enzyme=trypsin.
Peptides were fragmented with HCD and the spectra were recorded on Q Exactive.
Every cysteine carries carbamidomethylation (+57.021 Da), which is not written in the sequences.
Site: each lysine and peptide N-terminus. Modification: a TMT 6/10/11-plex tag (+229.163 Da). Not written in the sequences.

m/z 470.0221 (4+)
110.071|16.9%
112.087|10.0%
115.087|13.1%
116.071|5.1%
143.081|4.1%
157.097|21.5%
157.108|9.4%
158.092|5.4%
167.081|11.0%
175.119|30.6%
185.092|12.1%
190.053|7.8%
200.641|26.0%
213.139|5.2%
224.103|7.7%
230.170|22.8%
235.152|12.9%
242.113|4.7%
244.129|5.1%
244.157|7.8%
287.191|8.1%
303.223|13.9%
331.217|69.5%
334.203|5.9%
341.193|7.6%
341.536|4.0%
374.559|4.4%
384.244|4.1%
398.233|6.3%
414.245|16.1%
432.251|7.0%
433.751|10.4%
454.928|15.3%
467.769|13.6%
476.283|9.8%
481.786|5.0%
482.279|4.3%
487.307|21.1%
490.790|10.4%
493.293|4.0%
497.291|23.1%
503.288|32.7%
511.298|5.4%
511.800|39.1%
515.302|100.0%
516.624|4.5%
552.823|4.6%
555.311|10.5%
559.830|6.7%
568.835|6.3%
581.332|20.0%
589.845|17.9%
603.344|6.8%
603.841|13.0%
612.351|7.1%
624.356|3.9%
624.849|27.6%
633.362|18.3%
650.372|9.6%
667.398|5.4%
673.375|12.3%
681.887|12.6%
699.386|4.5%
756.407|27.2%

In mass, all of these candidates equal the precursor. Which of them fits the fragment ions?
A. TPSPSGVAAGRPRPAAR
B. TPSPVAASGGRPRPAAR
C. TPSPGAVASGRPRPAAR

Answer: A, TPSPSGVAAGRPRPAAR.

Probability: 99%
Annotated peaks:
  175.119 y1
  414.245 y4
  667.398 y6
  334.203 y6(2+)
  476.283 y9(2+)
  511.800 y10(2+)
  341.536 y10(3+)
  374.559 y11(3+)
  589.845 y12(2+)
  633.362 y13(2+)
  681.887 y14(2+)
  454.928 y14(3+)
  331.217 b1
  515.302 b3
  612.351 b4
  699.386 b5
  756.407 b6
  157.108 y1-H2O
  158.092 y1-NH3
  650.372 y6-NH3
  432.251 y8-NH3(2+)
  467.769 y9-NH3(2+)
  503.288 y10-NH3(2+)
  552.823 y11-NH3(2+)
  581.332 y12-NH3(2+)
  624.356 y13-H2O(2+)
  624.849 y13-NH3(2+)
  673.375 y14-NH3(2+)
  497.291 b3-H2O
  303.223 a1
  487.307 a3
  115.087 int(AA-CO)
  143.081 int(AA)
  157.097 int(GV)
  167.081 int(PS-H2O)
  185.092 int(PS)
  224.103 int(PSG-H2O)
  242.113 int(PSG)
  244.129 int(SGV)
  112.087 imm. R-NH3
  230.170 intact tag